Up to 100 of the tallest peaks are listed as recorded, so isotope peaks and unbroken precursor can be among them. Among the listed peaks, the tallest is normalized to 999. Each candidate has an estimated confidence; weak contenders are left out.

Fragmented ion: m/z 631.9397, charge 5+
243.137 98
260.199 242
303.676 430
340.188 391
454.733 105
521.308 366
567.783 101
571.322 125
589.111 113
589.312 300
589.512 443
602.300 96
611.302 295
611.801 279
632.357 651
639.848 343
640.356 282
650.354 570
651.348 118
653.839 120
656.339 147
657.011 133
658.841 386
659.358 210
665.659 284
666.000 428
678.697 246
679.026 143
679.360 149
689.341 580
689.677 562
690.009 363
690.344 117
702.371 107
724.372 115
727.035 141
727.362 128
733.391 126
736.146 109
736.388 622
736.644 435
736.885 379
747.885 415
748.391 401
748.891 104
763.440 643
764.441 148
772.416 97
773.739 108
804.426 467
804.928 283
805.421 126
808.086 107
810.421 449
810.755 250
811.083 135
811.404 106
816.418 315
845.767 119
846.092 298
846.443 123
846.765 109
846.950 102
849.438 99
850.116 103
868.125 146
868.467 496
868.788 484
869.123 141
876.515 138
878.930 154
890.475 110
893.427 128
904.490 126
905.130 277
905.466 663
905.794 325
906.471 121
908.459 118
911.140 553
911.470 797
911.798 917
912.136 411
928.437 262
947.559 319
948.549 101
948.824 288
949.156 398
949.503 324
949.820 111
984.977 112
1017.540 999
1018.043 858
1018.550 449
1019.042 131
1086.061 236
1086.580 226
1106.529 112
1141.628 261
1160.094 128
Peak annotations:
260.199  y2 +LK
521.308  y4 +NF
650.354  y5 +E
763.440  y6 +L
876.515  y7 +L
947.559  y8 +A
1141.628  y10 +GH
571.322  y10²⁺
639.848  y11²⁺ +H
747.885  y13²⁺ +SE
804.426  y14²⁺ +L
904.490  y16²⁺ +SI
1017.540  y18²⁺ +PE
678.697  y18³⁺
1086.061  y19²⁺ +H
724.372  y19³⁺
868.125  y23³⁺
911.140  y24³⁺ +E
948.824  y25³⁺ +I
589.111  y26⁵⁺ +P
340.188  PIE internal
589.312  y26⁵⁺ M+1
589.512  y26⁵⁺ M+2
640.356  y11²⁺ M+1
679.026  y18³⁺ M+1
679.360  y18³⁺ M+2
748.391  y13²⁺ M+1
748.891  y13²⁺ M+2
764.441  y6 M+1
804.928  y14²⁺ M+1
911.470  y24³⁺ M+1
911.798  y24³⁺ M+2
912.136  y24³⁺ M+3
949.156  y25³⁺ M+1
1018.043  y18²⁺ M+1
1018.550  y18²⁺ M+2
Best hit: TLPIEGVQFHPESILSEHGHALLENFLK
Conf.: 99%
Mods: none; Calculated mass: 3154.6451 Da; Error: +5.4 ppm; Bond coverage: 17 of 27; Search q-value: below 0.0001; Precursor neutral mass: 3154.662 Da; Order not fixed by the main ion series: T1-L2, G6-F9, P11-E12, S13-I14, S16-E17, G19-H20, N25-F26, L27-K28

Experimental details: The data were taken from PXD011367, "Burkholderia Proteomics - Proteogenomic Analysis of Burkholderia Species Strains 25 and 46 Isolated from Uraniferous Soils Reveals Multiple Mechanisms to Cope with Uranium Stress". Sample organism: Burkholderia sp. H5.7(2011). Sample conditions: strain: SRS-46; genome: SAMN08567954; material: cells; treatment: uranyl nitrate; dose: 1000 µM uranium; time: 1 day; medium: 4 M medium with 0.04% yeast extract. Enzyme: trypsin. The instrument used was Q Exactive.